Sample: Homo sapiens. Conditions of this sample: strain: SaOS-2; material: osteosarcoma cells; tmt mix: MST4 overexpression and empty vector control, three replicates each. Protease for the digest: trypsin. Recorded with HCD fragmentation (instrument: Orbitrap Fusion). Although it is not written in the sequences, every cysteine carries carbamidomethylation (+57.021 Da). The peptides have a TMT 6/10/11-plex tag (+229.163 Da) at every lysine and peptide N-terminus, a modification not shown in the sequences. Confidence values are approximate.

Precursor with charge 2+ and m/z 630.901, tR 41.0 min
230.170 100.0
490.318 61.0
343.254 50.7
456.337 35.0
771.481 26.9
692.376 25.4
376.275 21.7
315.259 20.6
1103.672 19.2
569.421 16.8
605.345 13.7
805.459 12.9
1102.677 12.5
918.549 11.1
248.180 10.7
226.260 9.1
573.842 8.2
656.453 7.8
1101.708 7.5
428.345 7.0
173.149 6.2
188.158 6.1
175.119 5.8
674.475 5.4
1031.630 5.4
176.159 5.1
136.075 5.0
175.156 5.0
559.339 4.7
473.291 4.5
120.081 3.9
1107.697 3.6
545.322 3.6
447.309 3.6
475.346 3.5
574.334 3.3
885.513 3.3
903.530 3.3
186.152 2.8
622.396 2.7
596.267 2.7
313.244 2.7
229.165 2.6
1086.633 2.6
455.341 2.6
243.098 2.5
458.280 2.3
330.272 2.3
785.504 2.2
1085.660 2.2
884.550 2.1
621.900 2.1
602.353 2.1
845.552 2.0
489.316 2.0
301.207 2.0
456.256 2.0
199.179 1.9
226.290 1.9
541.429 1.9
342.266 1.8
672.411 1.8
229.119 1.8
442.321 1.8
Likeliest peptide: LIISN(+0.98)NK [0.35]; or LLLSN(+0.98)NK [0.30]; or LILSN(+0.98)NK [0.30]
Precursor neutral mass: 1259.787 Da
Assigned peaks (first sequence): 230.170: intact tag | 315.259: a1 | 343.254: b1 | 376.275: y1 | 428.345: a2 | 456.337: b2 | 473.291: y2-NH3 | 490.318: y2 | 541.429: a3 | 569.421: b3 | 605.345: y3 | 621.900: prec-H2O++ | 622.396: prec-H2O++ isotope | 656.453: b4 | 692.376: y4 | 771.481: b5 | 805.459: y5 | 918.549: y6